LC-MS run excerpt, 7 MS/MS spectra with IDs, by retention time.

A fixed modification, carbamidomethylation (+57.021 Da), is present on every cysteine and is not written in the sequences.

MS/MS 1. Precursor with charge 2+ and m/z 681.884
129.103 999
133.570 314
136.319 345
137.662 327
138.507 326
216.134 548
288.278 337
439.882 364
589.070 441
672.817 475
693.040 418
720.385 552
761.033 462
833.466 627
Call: SKTNVLTASDAKK, 0.90
Mods: none; Monoisotopic mass: 1361.7514 Da; Explained intensity: 42%; From protein: Bacterial pre-peptidase domain protein (ANACAC_00641, B0MAR5); Neutral mass: 1361.753 Da; Order taken from the database: S1-K2, T3-V5, T7-K13
Peak assignments:
mz,ion
129.103,y1-H2O
216.134,b2
720.385,y7
833.466,y8

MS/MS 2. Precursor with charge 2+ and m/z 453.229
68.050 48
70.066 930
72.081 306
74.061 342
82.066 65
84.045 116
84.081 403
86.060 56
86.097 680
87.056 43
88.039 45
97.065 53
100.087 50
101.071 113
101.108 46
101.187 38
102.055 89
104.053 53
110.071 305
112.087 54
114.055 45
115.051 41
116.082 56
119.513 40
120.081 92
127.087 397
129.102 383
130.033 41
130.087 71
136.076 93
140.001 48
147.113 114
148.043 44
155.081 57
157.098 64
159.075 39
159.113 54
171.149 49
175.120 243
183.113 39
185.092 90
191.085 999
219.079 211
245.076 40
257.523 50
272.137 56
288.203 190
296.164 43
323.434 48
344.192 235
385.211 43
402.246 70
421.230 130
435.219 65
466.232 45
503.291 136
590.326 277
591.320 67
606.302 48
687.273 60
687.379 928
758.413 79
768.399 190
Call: M[Oxidation]APSTLNR, 0.99
Mods: oxidation on M1; Monoisotopic mass: 904.4437 Da; Explained intensity: 57%; From protein: Nitroreductase family protein (ANACAC_00988, B0MBG7); Neutral mass: 904.443 Da; Order taken from the database: L6-N7
Peak assignments:
mz,ion
70.066,imm. P
74.061,imm. T
86.097,imm. L/I
87.056,imm. N
104.053,imm. M
112.087,imm. R-NH3
155.081,b2-CH4SO
157.098,internal PS-CO
175.120,y1
185.092,internal PS
191.085,a2
219.079,b2
272.137,y2-NH3
344.192,y6++
402.246,y3
421.230,parent-CH4SO++
503.291,y4
590.326,y5
687.379,y6
758.413,y7

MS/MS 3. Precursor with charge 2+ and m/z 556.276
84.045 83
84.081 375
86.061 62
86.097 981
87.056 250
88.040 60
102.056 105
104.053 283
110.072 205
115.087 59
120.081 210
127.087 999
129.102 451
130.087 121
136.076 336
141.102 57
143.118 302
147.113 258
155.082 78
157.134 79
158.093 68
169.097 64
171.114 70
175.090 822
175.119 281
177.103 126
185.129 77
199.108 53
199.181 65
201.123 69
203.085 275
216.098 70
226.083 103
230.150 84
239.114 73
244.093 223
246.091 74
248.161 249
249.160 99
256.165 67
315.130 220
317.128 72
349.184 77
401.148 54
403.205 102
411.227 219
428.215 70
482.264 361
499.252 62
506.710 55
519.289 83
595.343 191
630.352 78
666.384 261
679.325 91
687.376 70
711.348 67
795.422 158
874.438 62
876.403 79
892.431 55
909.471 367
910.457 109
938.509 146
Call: AMNEAIAYTK, 0.99
Mods: none; Monoisotopic mass: 1110.5379 Da; Explained intensity: 64%; From protein: Acyl-CoA dehydrogenase, C-terminal domain protein (HMP0721_1528, E6MHP3); Neutral mass: 1110.537 Da; Order taken from the database: A1-M2
Peak assignments:
mz,ion
84.045,imm. E-H2O
84.081,imm. K-NH3
86.097,imm. L/I
87.056,imm. N
102.056,imm. E
104.053,imm. M
129.102,y1-H2O
130.087,y1-NH3
136.076,imm. Y
147.113,y1
157.134,internal AI-CO
175.090,a2
185.129,internal AI
203.085,b2
216.098,internal NE-CO
226.083,internal NE-H2O
230.150,y2-H2O
244.093,internal NE
246.091,internal MN
248.161,y2
256.165,internal AIA
315.130,internal NEA
317.128,b3
411.227,y3
428.215,internal NEAI
482.264,y4
595.343,y5
666.384,y6
795.422,y7
892.431,y8-NH3
909.471,y8

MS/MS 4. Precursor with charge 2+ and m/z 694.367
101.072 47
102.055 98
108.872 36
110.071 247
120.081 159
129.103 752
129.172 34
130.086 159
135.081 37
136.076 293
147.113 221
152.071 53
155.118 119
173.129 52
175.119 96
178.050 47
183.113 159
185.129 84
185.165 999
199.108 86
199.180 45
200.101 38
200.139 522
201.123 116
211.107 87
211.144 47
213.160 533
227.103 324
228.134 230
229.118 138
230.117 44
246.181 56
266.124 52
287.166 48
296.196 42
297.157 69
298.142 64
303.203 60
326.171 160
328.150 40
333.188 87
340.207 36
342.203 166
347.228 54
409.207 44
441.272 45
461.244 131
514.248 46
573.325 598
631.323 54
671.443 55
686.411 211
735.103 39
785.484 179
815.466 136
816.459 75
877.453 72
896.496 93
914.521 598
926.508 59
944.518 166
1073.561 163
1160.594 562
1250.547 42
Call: NLSEEQILQSAR, 0.99
Mods: none; Monoisotopic mass: 1386.7103 Da; Explained intensity: 25%; From protein: Selenium metabolism protein SsnA (ANACAC_03782, B0MJH0); Neutral mass: 1386.719 Da; Order taken from the database: N1-L2, Q6-L8, S10-A11
Peak assignments:
mz,ion
101.072,imm. Q
102.055,imm. E
175.119,y1
200.139,a2
211.107,b2-NH3
228.134,b2
297.157,b3-H2O
298.142,b3-NH3
333.188,y3
461.244,y4
815.466,y7
926.508,y8-H2O
944.518,y8
1073.561,y9
1160.594,y10

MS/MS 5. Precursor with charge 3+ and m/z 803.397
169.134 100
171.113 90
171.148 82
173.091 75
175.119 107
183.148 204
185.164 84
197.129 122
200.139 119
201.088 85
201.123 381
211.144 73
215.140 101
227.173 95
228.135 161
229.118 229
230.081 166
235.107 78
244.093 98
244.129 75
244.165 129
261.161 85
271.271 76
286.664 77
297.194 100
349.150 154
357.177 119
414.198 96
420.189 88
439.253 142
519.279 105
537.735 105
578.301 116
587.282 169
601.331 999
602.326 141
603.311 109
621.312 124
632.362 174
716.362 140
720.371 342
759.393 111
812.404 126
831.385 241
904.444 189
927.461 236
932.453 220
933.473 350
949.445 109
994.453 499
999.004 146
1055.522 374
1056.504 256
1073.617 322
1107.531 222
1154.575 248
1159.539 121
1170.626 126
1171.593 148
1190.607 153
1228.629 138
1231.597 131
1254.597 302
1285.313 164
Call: ELLHYGVDQVFLYDDPELSR, 0.90
Mods: none; Monoisotopic mass: 2407.1696 Da; Explained intensity: 35%; From protein: Electron transfer flavoprotein FAD-binding domain protein (etfA, B0MCR0); Neutral mass: 2407.169 Da; Order taken from the database: E1-D8, P16-S19
Peak assignments:
mz,ion
175.119,y1
215.140,a2
244.129,y4-NH3++
601.331,y5
716.362,y6
831.385,y7
904.444,b15++
927.461,b8
949.445,y16-H2O++
994.453,y8
1055.522,b9
1107.531,y9
1154.575,b10
1254.597,y10

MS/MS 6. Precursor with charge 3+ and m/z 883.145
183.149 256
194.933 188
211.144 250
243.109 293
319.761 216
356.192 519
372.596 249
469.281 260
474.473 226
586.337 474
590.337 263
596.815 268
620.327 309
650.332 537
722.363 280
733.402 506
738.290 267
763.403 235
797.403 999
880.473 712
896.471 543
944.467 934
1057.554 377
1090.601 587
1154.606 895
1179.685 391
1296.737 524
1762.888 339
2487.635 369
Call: GLLPEDAKEILLSNPLFFGATM[Oxidation]VR, 0.90
Mods: oxidation on M22; Monoisotopic mass: 2646.4091 Da; Explained intensity: 46%; From protein: Phosphate acetyltransferase (pta, B0M9X1); Neutral mass: 2646.413 Da; Order taken from the database: G1-L11, L12-N14, G19-R24
Peak assignments:
mz,ion
586.337,y6-CH4SO
590.337,b11++
650.332,y6
733.402,y7-CH4SO
797.403,y7
880.473,y8-CH4SO
944.467,y8
1057.554,y9
1154.606,y10

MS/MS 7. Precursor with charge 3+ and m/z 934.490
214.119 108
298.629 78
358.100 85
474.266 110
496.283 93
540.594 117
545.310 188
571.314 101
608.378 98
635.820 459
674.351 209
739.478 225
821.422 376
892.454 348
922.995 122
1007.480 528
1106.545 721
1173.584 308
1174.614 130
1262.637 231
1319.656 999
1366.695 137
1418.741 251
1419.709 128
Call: QIGLTIIGM[Oxidation]DDPLVGGVVDAFEAEGLR, 0.90
Mods: oxidation on M9; Monoisotopic mass: 2800.4317 Da; Explained intensity: 80%; From protein: Phosphoribosylamine--glycine ligase (purD, B0MGP7); Neutral mass: 2800.448 Da; Order taken from the database: Q1-I7, G8-D11, P12-L13, G16-V17, E24-R27
Peak assignments:
mz,ion
214.119,internal VGG
474.266,y4
496.283,b5-NH3
545.310,y5
608.378,b6-H2O
674.351,y6
739.478,b7
821.422,y7
892.454,y8
1007.480,y9
1106.545,y10
1173.584,b11
1262.637,y12
1319.656,y13
1366.695,b13-NH3
1418.741,y14

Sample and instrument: Species listed for the study: Anaerostipes caccae and Pseudoramibacter alactolyticus. Sample details: material: cells; time: mid-exponential phase. Protease for the digest: trypsin. Mass spectrometer Q Exactive, fragmentation HCD.